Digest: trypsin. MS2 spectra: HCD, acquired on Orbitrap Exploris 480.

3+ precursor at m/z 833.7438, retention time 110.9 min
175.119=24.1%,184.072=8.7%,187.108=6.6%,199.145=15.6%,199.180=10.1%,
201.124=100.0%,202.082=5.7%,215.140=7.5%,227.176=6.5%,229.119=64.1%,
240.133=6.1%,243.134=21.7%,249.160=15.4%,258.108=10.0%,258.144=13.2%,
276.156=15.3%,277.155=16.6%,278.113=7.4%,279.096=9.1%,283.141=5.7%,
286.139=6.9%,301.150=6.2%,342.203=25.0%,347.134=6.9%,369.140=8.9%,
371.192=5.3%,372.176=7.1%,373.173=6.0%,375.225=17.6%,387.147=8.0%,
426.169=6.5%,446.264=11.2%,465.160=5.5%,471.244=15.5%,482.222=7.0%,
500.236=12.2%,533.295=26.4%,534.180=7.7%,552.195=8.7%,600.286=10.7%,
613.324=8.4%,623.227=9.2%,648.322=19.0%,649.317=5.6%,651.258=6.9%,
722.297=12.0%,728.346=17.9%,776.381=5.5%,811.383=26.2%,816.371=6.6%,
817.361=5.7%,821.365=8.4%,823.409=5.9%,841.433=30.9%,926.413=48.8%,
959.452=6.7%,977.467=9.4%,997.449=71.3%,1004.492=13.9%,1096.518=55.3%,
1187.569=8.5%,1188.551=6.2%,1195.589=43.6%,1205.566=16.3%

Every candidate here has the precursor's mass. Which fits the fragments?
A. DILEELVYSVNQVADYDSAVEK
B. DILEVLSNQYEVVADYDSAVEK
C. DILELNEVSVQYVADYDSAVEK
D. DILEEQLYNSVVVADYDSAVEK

D, that is, DILEEQLYNSVVVADYDSAVEK.

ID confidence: confident
Fragment annotation: 276.156 y2, 375.225 y3, 446.264 y4, 533.295 y5, 648.322 y6, 811.383 y7, 926.413 y8, 997.449 y9, 1096.518 y10, 1195.589 y11, 229.119 b2, 342.203 b3, 471.244 b4, 600.286 b5, 728.346 b6, 841.433 b7, 1004.492 b8, 1205.566 b10, 258.144 y2-H2O, 1187.569 b10-H2O, 1188.551 b10-NH3, 201.124 a2, 184.072 NS-H2O internal, 187.108 SV internal, 199.145 VV internal, 199.180 IL-CO internal, 202.082 NS internal, 215.140 LE-CO internal, 227.176 IL internal, 243.134 LE internal, 249.160 LY-CO internal, 258.108 EQ internal, 277.155 LY internal, 278.113 YN internal, 279.096 DY internal, 283.141 NSV-H2O internal, 286.139 VAD internal, 301.150 NSV internal, 371.192 EQL internal, 372.176 LEE internal, 373.173 DSAV internal, 465.160 ADYD internal, 500.236 LEEQ internal